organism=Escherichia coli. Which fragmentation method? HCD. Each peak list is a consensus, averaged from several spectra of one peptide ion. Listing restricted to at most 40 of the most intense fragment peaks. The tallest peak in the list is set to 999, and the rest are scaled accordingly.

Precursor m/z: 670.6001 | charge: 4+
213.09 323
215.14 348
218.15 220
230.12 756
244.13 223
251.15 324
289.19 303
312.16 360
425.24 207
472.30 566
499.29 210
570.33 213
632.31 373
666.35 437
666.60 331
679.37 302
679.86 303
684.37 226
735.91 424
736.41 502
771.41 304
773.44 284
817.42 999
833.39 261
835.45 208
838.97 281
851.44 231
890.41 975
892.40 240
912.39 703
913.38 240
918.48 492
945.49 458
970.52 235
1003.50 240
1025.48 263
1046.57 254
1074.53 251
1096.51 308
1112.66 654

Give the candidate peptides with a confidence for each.
1. KGAELANSFKPDVIIALGGGSPMDAAK + a sodium ion in place of a proton (+21.982 Da) (site open) (almost certain, 99%)

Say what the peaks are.
y2: 218.15
y3: 289.19
internal PDV: 312.16
internal PDVI: 425.24
b6: 570.33
parent-NH3(4+): 666.35
parent-NH3(4+) iso1: 666.60
b13(2+): 679.37
b13(2+) iso1: 679.86
b7: 684.37
b14(2+): 735.91
b14(2+) iso1: 736.41
b8: 771.41
y17(2+): 817.42
y10: 912.39
y10 iso1: 913.38
b9: 918.48
y11: 1025.48
b10: 1046.57
y12: 1096.51

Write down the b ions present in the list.
b6, b7, b8, b9, b10, b13 and b14.

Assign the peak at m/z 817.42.
The peak at m/z 817.42 is assigned to y17(2+), which represents the last 17 residues (PDVIIALGGGSPMDAAK), charge 2+.

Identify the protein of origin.
Bifunctional aldehyde-alcohol dehydrogenase AdhE (adhE, P0A9Q7), residues 527 to 553.